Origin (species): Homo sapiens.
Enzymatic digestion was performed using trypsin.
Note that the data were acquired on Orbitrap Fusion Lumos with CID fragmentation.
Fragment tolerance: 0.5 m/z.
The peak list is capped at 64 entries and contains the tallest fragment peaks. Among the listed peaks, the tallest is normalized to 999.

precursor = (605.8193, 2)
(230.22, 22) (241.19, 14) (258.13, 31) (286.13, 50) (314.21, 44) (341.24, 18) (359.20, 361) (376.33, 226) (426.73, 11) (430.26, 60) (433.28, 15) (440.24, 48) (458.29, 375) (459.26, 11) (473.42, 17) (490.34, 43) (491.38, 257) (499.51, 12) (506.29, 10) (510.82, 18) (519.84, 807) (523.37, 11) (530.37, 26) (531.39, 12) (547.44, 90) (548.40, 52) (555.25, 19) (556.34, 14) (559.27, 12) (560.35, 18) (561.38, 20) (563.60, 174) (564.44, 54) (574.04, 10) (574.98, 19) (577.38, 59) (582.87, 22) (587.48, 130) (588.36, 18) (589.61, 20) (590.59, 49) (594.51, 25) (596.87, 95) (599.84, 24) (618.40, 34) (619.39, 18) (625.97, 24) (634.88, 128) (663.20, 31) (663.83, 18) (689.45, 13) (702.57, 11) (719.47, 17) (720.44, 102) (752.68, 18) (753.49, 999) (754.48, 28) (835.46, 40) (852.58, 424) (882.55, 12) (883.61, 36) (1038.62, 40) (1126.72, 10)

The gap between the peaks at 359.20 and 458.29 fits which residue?
Gap: 99.09 | Match: valine (V) | Residue mass: 99.07

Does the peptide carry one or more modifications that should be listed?
Yes, list a TMT 6/10/11-plex tag on K8.

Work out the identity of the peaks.
y(4)	753.49
y(6)^2	519.84
y(5)	852.58
b(4)	458.29
b(3)	359.20
y(2)	491.38
y(1)	376.33
b(5)-H2O	587.48
b(6)	720.44
prec-H2O^2	596.87
a(4)	430.26
a(5)	577.38
b(4)-H2O	440.24
y(6)	1038.62
b(7)	835.46
y(4)+i	754.48
b(4)+i	459.26

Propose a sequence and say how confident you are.
TAWVFDDK[TMT6plex], 99%

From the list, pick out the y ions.
y1, y2, y4, y5 and y6.